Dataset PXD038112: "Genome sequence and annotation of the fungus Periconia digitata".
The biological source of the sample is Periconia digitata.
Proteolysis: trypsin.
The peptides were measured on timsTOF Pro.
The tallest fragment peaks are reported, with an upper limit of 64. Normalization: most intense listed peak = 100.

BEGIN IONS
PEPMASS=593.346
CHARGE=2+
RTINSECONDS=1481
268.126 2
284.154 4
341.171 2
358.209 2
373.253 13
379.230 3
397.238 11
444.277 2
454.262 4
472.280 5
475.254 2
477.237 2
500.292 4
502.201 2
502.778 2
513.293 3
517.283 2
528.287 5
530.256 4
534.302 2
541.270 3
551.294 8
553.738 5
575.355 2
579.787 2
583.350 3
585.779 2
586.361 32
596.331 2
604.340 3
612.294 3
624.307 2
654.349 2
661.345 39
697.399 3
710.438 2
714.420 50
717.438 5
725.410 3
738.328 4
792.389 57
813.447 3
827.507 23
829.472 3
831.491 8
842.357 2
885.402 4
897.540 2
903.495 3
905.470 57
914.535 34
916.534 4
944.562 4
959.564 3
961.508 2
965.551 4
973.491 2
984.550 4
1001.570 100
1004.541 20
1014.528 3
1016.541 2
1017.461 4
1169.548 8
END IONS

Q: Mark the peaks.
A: 373.25 (y3), 586.36 (y5), 714.42 (y6), 827.51 (y7), 914.54 (y8), 1001.57 (y9), 472.28 (b5), 813.45 (b8), 697.40 (y6-NH3), 984.55 (y9-NH3), 454.26 (b5-H2O), 444.28 (a5)

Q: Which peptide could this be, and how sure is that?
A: AISSLQNVVVR, almost certain, 99%